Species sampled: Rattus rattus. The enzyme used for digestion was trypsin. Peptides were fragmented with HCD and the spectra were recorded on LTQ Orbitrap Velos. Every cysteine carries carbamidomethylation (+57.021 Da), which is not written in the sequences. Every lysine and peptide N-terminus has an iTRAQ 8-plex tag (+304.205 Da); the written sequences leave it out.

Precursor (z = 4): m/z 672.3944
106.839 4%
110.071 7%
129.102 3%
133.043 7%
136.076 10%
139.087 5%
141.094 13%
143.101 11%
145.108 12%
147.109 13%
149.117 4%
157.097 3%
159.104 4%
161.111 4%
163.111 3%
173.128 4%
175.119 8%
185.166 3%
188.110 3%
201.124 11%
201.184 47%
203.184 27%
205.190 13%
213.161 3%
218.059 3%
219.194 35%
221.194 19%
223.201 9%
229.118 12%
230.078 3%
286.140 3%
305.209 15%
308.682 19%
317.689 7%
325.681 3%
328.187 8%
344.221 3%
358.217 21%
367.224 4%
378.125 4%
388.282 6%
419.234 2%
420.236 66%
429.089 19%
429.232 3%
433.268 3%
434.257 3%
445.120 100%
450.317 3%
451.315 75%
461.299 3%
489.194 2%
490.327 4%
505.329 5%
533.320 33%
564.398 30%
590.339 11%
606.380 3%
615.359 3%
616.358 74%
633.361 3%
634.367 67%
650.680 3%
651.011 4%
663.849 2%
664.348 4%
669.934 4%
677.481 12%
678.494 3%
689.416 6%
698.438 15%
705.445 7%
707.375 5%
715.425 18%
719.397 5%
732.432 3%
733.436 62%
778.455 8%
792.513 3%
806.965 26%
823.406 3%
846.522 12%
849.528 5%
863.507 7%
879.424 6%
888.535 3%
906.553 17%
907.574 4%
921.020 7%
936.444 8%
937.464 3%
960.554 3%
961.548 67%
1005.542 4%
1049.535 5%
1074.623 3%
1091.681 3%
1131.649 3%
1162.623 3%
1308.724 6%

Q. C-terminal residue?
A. Lysine, written K.

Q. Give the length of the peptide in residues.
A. 17 residues.

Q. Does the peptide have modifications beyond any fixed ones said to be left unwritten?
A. No reportable modification.

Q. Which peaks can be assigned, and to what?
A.
* 451.315 = y1
* 564.398 = y2
* 677.481 = y3
* 792.513 = y4
* 849.528 = y5
* 906.553 = y6
* 669.934 = y7^2
* 698.438 = y8^2
* 778.455 = y9^2
* 806.965 = y10^2
* 863.507 = y11^2
* 921.020 = y12^2
* 420.236 = b1
* 533.320 = b2
* 634.367 = b3
* 733.436 = b4
* 846.522 = b5
* 961.548 = b6
* 1074.623 = b7
* 1131.649 = b8
* 1005.542 = b14^2
* 888.535 = y6-H2O
* 616.358 = b3-H2O
* 715.425 = b4-H2O
* 505.329 = a2
* 606.380 = a3
* 705.445 = a4
* 173.128 = int TV-CO
* 185.166 = int VL-CO
* 201.124 = int TV
* 213.161 = int VL
* 218.059 = int GC
* 229.118 = int LD
* 230.078 = int GGD
* 286.140 = int DLG
* 328.187 = int VLD
* 429.232 = int TVLD
* 490.327 = int GK
* 707.375 = int GCGK
* 133.043 = Imm-C(cam)
* 305.209 = cleaved tag
* 678.494 = y3 isotope

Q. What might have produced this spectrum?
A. DITVLDLGCGKGGDLLK
Confidence in the match: confident

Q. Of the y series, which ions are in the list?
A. y1, y2, y3, y4, y5, y6, y7, y8, y9, y10, y11 and y12.

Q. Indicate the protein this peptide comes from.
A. mRNA cap guanine-N(7) methyltransferase (Rnmt, Q5U2U7, Rattus norvegicus), residues 183 to 199.